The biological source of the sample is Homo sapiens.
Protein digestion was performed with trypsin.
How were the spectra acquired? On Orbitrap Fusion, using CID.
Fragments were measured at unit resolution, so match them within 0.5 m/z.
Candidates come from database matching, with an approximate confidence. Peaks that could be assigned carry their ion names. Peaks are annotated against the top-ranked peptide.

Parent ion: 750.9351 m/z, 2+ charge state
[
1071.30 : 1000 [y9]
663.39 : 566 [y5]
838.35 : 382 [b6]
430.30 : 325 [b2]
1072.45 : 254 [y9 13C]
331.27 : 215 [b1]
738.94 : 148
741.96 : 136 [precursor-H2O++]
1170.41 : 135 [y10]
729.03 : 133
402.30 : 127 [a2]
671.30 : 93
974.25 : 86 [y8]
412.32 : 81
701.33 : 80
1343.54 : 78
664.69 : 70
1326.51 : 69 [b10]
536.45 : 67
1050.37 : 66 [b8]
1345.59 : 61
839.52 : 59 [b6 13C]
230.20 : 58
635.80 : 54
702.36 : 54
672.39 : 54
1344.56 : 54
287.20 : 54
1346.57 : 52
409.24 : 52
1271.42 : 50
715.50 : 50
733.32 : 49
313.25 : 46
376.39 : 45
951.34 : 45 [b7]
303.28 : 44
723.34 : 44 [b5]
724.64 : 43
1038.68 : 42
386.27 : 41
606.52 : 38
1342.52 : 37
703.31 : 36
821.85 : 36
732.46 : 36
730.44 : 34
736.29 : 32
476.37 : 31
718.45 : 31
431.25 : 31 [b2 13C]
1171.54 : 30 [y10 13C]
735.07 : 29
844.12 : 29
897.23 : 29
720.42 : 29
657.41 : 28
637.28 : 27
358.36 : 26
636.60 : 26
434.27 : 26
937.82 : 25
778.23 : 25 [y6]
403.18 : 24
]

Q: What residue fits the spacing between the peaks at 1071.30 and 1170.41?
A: The gap comes to 99.11. The residue that fits is valine (V), residue mass 99.07.

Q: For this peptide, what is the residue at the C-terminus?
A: Residue: arginine (R).

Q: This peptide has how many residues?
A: Residues: 11.

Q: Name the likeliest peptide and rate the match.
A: [TMT6plex]-TVPPVDIVFER
Match probability: 99%

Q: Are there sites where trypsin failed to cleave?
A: Missed cleavages: none.